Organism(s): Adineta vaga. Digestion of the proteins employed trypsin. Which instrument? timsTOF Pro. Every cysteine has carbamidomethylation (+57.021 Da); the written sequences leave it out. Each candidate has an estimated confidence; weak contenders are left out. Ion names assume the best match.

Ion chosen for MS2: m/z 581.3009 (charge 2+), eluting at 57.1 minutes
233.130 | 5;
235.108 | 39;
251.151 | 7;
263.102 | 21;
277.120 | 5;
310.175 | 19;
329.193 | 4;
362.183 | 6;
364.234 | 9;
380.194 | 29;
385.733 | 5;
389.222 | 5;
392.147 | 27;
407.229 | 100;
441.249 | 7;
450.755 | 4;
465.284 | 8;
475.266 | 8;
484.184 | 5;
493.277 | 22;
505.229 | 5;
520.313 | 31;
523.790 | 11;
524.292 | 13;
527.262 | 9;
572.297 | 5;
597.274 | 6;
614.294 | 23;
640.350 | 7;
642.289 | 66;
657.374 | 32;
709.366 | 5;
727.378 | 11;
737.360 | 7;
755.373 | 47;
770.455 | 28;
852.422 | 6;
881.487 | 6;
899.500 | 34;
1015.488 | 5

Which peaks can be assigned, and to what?
310.175 = y2 +YK, 407.229 = y3 +P, 520.313 = y4 +I, 657.374 = y5 +H, 329.193 = y5++, 770.455 = y6 +L, 385.733 = y6++, 899.500 = y7 +E, 523.790 = y8++ +F, 263.102 = b2 +DF, 392.147 = b3 +E, 505.229 = b4 +L, 642.289 = b5 +H, 755.373 = b6 +I, 852.422 = b7 +P, 1015.488 = b8 +Y, 389.222 = y3-H2O, 640.350 = y5-NH3, 881.487 = y7-H2O, 441.249 = y7-H2O++, 737.360 = b6-H2O, 235.108 = a2, 614.294 = a5, 727.378 = a6, 572.297 = precursor-H2O++, 251.151 = int(LH), 277.120 = int(FE), 362.183 = int(ELH-H2O), 364.234 = int(LHI), 380.194 = int(ELH), 493.277 = int(ELHI), 527.262 = int(FELH), 524.292 = y8++ M+1

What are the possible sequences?
#1 DFELHIPYK - almost certain

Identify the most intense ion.
m/z 407.229 corresponds to y3, i.e. the last 3 residues (PYK), charge 1+.

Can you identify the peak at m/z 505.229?
That's b4 at m/z 505.229, in other words the first 4 residues (DFEL), charge 1+.

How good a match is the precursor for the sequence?
The error is +0.5 ppm relative to the theoretical m/z of 581.3006.